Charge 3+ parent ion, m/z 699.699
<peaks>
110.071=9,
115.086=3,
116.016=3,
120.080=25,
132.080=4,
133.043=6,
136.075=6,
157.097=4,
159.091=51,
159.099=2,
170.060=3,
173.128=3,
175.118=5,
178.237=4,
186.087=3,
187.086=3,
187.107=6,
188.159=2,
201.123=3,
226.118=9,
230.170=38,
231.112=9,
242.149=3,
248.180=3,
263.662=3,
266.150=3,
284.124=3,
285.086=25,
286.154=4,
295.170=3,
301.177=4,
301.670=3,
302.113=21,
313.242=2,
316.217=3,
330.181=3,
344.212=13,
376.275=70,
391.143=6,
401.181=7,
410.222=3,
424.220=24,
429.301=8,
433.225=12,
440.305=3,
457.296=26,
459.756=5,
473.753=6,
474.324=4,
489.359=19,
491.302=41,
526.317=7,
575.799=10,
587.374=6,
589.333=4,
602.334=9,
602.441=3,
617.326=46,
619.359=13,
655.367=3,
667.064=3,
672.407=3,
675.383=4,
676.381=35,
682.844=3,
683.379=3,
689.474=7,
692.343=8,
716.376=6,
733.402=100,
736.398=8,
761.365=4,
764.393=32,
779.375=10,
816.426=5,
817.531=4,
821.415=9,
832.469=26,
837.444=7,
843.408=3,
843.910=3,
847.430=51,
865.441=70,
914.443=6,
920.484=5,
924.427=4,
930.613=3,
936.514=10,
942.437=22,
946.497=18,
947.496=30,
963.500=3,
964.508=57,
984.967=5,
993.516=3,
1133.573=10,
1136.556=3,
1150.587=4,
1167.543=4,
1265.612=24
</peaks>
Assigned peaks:
376.275  y1
491.302  y2
619.359  y3
676.381  y4
733.402  y5
832.469  y6
947.496  y7
1133.573  y8
344.212  b1
457.296  b2
617.326  b3
764.393  b4
865.441  b5
964.508  b6
1150.587  b7
1265.612  b8
602.334  y3-NH3
301.177  y3-H2O++
301.670  y3-NH3++
330.181  y4-NH3++
716.376  y5-NH3
847.430  b5-H2O
946.497  b6-H2O
316.217  a1
429.301  a2
589.333  a3
736.398  a4
837.444  a5
936.514  a6
157.097  int(VG)
173.128  int(TV-CO)
186.087  int(GQ)
201.123  int(TV)
286.154  int(VW)
302.113  int(WD)
401.181  int(VWD)
120.080  immonium F
133.043  immonium C(cam)
159.091  immonium W
230.170  whole tag
Assignment: [TMT6plex]-NIC[Carbamidomethyl]FTVWDVGGQDK[TMT6plex], 0.99
Elemental formula: C88[13C]8H147N21[15N]2O27S
Calculated mass: 2096.0767 Da
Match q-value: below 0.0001
Residues the ladder does not order: none

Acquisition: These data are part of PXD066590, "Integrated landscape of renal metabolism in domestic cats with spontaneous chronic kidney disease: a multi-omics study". Sample origin: Felis catus. Conditions of this sample: material: kidney cortex. Protein cleavage by trypsin. The experiment used Orbitrap Fusion Lumos as its mass spectrometer.